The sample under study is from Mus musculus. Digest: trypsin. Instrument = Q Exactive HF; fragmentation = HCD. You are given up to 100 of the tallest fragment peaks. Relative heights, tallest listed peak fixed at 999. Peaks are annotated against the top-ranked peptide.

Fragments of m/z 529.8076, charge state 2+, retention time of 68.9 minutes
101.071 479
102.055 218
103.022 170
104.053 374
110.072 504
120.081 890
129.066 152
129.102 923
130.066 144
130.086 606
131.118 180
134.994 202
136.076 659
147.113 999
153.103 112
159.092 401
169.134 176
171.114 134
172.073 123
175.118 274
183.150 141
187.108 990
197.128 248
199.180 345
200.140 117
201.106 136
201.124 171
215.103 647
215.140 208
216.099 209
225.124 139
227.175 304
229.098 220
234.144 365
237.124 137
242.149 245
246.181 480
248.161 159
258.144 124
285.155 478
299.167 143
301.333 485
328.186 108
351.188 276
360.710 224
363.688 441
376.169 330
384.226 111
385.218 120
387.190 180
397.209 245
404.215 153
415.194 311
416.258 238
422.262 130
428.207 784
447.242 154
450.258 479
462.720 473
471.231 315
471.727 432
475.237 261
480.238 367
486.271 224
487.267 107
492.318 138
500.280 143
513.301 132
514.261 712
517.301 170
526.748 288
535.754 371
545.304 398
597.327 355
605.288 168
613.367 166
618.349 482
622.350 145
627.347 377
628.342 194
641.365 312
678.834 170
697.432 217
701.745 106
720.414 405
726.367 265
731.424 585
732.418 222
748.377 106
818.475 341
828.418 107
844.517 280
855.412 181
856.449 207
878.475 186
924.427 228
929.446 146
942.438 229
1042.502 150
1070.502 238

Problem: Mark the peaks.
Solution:
147.113  y1
404.215  y3
517.301  y4
618.349  y5
731.424  y6
844.517  y7
215.103  b2
328.186  b3
129.102  y1-H2O
130.086  y1-NH3
258.144  y2-H2O
387.190  y3-NH3
500.280  y4-NH3
187.108  a2
101.071  imm. Q
102.055  imm. E

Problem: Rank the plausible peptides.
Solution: {"DVILTLQEK": 0.99}

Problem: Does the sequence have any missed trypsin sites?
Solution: None.

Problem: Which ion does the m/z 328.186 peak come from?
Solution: m/z 328.186 is identified as b3, representing the first 3 residues (DVI), charge 1+.

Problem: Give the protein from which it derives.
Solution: FERM and PDZ domain-containing protein 4 (Frmpd4, A2AFR3), residues 228 to 236.